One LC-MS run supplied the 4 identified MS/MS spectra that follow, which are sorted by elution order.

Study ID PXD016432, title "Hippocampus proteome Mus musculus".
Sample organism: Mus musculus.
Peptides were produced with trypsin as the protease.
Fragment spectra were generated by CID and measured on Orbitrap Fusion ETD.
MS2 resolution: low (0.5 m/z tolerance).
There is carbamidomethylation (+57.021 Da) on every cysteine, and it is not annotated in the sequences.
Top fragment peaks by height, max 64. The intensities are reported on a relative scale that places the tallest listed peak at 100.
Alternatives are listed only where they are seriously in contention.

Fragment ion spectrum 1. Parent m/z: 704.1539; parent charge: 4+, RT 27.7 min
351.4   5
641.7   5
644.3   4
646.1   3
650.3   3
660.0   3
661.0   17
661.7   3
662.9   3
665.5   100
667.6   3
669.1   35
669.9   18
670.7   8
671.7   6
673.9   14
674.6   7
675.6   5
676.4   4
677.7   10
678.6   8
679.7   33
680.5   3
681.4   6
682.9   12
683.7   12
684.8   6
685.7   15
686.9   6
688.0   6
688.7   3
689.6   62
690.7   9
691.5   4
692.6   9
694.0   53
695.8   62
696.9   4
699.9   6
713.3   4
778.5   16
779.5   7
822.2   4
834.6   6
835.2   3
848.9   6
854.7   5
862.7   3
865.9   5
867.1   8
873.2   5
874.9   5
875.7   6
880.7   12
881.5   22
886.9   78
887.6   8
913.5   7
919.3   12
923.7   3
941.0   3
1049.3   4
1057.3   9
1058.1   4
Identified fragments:
681.4 y7+
778.5 y8+
923.7 y18++
1057.3 y21++
886.9 y26+++
695.8 b13++
679.7 b19+++
880.7 b26+++ or y26-H2O+++
Top candidate: RPPPPRPVAPPARPAPPQRPPPPSGAR, 0.90
Modified residues: none; Monoisotopic mass: 2812.5838 Da; Protein's organism: Mus musculus

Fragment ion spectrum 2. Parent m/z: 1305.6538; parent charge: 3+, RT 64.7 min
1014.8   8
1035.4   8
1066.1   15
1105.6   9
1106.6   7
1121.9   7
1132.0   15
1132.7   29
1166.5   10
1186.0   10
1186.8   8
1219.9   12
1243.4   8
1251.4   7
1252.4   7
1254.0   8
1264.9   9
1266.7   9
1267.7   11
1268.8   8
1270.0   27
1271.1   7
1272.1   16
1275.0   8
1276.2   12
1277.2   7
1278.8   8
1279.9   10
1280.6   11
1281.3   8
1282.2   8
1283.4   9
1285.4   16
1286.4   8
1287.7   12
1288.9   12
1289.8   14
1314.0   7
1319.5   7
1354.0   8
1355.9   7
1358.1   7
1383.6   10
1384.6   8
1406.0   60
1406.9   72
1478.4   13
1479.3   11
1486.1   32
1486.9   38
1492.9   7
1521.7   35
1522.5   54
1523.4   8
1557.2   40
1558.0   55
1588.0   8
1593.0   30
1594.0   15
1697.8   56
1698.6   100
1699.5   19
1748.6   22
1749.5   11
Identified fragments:
1035.4 y19++
1285.4 y24++
1406.0 y27++
1486.1 y28++
1521.7 y29++
1557.2 y30++
1697.8 y33++
1132.0 y33+++
1105.6 b10+
1166.5 b23++
1106.6 b10+ isotope
Top candidate: FLCTPLAAACPSGAEQGDAAGERAELLLLQSTAEQLR, 0.90
Modified residues: only the fixed ones; Monoisotopic mass: 3913.9302 Da; Protein's organism: Mus musculus

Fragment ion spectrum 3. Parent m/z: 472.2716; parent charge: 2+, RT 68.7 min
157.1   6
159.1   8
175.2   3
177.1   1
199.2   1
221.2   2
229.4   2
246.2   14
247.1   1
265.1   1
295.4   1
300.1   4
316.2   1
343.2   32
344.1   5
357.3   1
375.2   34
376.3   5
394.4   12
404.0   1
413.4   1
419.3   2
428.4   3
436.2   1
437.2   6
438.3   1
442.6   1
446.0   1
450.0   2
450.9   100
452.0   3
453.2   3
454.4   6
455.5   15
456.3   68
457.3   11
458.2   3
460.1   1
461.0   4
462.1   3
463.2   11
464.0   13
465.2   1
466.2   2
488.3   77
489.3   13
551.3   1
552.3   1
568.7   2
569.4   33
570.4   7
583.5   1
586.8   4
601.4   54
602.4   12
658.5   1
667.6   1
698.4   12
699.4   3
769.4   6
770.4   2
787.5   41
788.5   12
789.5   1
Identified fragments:
175.2 y1+
246.2 y2+
375.2 y3+
488.3 y4+
601.4 y5+
343.2 b3+
456.3 b4+
569.4 b5+
698.4 b6+
769.4 b7+
157.1 y1-H2O+
463.2 p-H2O++
376.3 y3+ isotope
457.3 b4+ isotope
489.3 y4+ isotope
570.4 b5+ isotope
602.4 y5+ isotope
770.4 b7+ isotope
Top candidate: ARDLLEAR, 0.95
Modified residues: none; Monoisotopic mass: 942.5247 Da; Protein's organism: Mus musculus

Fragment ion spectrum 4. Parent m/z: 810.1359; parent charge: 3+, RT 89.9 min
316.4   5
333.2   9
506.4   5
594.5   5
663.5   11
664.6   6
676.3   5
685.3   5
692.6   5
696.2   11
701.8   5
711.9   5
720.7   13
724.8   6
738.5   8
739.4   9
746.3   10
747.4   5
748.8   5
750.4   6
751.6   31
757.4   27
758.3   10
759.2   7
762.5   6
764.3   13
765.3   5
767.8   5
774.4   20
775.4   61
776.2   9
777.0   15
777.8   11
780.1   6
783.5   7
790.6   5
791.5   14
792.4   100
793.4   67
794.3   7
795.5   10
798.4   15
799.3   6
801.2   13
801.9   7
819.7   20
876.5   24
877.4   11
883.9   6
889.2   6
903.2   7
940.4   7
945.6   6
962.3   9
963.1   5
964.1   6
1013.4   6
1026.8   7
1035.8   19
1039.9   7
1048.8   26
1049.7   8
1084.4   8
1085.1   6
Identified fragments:
333.2 y3+
663.5 y6+
762.5 y7+
819.7 y8+
876.5 y9+
757.4 y15++
962.3 y19++
1035.8 y20++
506.4 b5+
720.7 b14++
777.0 b15++
883.9 b18++
1013.4 b20++
1048.8 b21++
664.6 y6+ isotope
877.4 y9+ isotope
Top candidate: ASSIFPILSAILLLLGGVCVAASR, 0.90
Modified residues: only the fixed ones; Monoisotopic mass: 2427.3923 Da; Protein's organism: Mus musculus